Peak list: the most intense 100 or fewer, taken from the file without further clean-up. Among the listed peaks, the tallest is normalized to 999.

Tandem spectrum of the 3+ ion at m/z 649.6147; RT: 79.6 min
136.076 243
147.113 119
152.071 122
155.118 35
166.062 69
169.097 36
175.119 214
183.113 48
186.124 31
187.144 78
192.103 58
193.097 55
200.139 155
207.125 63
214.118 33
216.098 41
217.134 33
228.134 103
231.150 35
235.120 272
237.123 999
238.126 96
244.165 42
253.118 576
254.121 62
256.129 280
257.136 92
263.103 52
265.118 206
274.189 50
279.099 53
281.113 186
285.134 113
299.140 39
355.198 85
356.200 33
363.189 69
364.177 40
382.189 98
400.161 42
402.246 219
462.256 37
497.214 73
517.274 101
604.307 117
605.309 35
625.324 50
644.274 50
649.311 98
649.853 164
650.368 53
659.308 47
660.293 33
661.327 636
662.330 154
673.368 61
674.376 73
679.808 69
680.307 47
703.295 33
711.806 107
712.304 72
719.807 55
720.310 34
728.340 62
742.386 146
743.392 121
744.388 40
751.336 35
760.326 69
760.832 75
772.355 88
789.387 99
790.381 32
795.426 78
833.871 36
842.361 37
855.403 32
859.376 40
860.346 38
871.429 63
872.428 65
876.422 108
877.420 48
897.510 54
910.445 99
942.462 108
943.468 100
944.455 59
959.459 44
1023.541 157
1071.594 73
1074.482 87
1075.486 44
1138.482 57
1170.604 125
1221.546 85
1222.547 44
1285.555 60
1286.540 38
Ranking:
1. TYFPHFDM(diox)SQGSDQVR | very likely, 90%
Mods: dioxidation on M8
Chemical formula: C84H119N23O29S
Precursor mass error: -2.2 ppm
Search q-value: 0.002
Protein: Hemoglobin alpha, subunit D (HBAD, A0A674HCY7)
Location: 41-56
Observed mass: 1945.822 Da
Stretches of unproven order: T1-Y2, F3-P4, H5-M8
Ions assigned:
m/z 237.123: a2
m/z 661.327: y6
m/z 136.076: Y immonium
m/z 402.246: y3
m/z 175.119: y1
m/z 265.118: b2
m/z 662.330: y6 iso1
m/z 604.307: y5
m/z 876.422: y8
m/z 517.274: y4
m/z 789.387: y7
m/z 382.189: FPH internal
m/z 238.126: a2 iso1
m/z 772.355: y7-NH3
m/z 497.214: PHFD internal
m/z 719.807: y12^2
m/z 274.189: y2
m/z 877.420: y8 iso1
m/z 400.161: HFD internal
m/z 605.309: y5 iso1
m/z 720.310: y12^2 iso1

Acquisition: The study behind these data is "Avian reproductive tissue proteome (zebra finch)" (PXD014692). Origin (species): Taeniopygia guttata. Enzymatic digestion was performed using trypsin. Peptides were fragmented with HCD and the spectra were recorded on Q Exactive.